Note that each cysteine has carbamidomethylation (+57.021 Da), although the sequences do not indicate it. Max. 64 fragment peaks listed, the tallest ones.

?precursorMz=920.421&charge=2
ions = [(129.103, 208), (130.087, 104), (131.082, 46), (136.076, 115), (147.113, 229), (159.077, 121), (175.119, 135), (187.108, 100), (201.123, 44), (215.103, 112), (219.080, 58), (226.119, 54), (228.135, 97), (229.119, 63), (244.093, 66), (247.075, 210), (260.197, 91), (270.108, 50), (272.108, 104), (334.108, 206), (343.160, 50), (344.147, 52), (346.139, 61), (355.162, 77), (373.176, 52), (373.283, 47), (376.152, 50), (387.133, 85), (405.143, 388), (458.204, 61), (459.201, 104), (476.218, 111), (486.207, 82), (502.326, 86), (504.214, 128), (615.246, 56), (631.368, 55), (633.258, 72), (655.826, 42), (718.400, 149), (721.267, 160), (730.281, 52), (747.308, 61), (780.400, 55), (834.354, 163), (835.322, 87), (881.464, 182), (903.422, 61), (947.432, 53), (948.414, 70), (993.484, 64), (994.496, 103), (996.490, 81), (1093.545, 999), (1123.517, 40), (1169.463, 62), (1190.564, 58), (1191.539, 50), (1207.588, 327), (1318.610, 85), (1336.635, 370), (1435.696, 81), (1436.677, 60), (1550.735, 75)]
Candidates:
- ASMDVENPDYSEEILK, 0.99
Modifications: none | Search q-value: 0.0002 | Protein's organism: Homo sapiens | Observed mass: 1838.827 Da
Peak assignments:
y1-H2O 129.10
y1-NH3 130.09
a2 131.08
imm. Y 136.08
y1 147.11
b2 159.08
internal DV-CO 187.11
internal VE-CO 201.12
internal DV 215.10
internal SM 219.08
internal VE 229.12
internal EN 244.09
internal MD 247.08
y2 260.20
b3-H2O 272.11
internal SMD 334.11
internal VEN 343.16
internal DVE 344.15
y3 373.28
internal PDY 376.15
b4-H2O 387.13
b4 405.14
a5 476.22
b5-H2O 486.21
y4 502.33
b5 504.21
b6-H2O 615.25
y5 631.37
b6 633.26
y6 718.40
internal PDYSEE 721.27
b7-NH3 730.28
b7 747.31
y7 881.46
y8 996.49
y9 1093.55
y10-NH3 1190.56
y10 1207.59
y11-H2O 1318.61
y11 1336.64
y12 1435.70
y13 1550.74

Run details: The sample was taken from Homo sapiens. Sample conditions: time: 7 h; method: label-free. Peptides were generated by digestion with trypsin. The spectra were recorded with HCD fragmentation.